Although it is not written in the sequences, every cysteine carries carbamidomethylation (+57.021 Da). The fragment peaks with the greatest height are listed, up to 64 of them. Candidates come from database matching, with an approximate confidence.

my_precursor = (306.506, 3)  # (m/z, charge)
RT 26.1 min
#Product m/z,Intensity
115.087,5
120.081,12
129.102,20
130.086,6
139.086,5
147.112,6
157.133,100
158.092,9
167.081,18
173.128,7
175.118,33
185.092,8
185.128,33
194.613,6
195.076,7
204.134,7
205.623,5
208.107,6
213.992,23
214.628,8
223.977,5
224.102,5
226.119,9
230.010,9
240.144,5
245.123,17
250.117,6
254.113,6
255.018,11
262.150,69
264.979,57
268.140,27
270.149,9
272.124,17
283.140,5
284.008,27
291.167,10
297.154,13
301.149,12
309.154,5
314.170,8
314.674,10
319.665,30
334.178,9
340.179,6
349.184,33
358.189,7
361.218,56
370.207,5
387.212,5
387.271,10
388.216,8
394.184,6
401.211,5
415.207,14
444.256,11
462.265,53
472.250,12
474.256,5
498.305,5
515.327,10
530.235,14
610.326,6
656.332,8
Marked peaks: 157.13 a2 | 262.15 y2 | 361.22 y3 | 462.27 y4 | 185.13 b2 | 175.12 y1 | 167.08 int(SP-H2O) | 272.12 int(SSP) | 245.12 y2-NH3 | 444.26 y4-H2O | 314.67 y6-H2O++ | 158.09 y1-NH3 | 185.09 int(SP) | 358.19 y7-H2O++ | 254.11 int(SSP-H2O)
Top hit: AISSPTVSR (near certain)
Modified residues: none | Formula: C38H68N12O14 | Matched intensity: 45% | Source protein: Tubulin polymerization-promoting protein (TPPP, O94811) | Organism: Homo sapiens | Residues the ladder does not order: A1-I2, S3-P5

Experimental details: The sample was obtained from Homo sapiens. Digestion: trypsin. MS/MS fragmentation: HCD.